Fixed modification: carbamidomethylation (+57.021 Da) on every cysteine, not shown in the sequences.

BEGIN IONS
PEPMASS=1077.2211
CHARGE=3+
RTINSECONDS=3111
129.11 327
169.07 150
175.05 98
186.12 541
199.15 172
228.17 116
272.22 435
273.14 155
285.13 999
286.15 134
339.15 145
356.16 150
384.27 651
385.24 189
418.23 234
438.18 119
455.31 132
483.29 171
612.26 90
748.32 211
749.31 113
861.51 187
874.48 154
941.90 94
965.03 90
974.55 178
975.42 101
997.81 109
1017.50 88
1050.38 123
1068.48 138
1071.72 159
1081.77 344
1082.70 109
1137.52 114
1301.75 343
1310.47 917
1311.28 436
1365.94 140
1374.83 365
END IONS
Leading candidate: GQVVVKPGTTTPHTEFEGQVYILSKDEGGR
Confidence: high
Formula: C142H225N39O47; Bond coverage: 13 of 29; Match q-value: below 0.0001; Protein: Elongation factor Tu (tuf, A0QS98); Residues: 292-321; Species: Mycolicibacterium smegmatis
What each peak is:
175.05  y_1
418.23  y_4
748.32  y_7
861.51  y_8
974.55  y_9
1137.52  y_10
1081.77  y_19++
1310.47  y_24++
186.12  b_2
285.13  b_3
384.27  b_4
483.29  b_5
1068.48  b_11
997.81  b_19++
169.07  b_2-NH3
356.16  a_4
455.31  a_5
385.24  b_4 M+1
749.31  y_7 M+1
975.42  y_9 M+1

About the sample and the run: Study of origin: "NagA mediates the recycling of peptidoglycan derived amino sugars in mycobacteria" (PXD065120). The sample analysed here came from Mycolicibacterium smegmatis. Experimental condition: material: whole cells; medium: Middlebrook 7H9; time: mid-exponential phase (OD600 0.8); genotype: nagA deletion mutant. The digesting enzyme was trypsin. Instrument = Orbitrap Fusion. Fragments were measured at unit resolution, so match them within 0.5 m/z.